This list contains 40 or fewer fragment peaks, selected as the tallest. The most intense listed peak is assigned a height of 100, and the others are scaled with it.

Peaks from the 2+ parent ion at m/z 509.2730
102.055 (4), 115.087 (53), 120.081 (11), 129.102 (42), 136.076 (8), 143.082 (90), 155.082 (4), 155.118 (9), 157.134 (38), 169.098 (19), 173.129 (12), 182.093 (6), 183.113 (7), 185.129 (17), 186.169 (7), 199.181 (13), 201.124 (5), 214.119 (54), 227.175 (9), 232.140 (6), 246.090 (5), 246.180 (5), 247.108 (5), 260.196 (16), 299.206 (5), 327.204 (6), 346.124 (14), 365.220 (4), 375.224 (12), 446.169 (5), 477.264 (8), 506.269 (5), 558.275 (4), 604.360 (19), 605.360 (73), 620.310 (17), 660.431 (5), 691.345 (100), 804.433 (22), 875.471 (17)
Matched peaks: -
Best hit: not identified

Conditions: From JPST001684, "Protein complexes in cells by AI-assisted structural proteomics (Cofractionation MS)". The sample originates from Bacillus subtilis subsp. subtilis str. 168. Sample details: strain: 168. Proteins were subjected to digestion with trypsin. The experiment used Q Exactive as its mass spectrometer.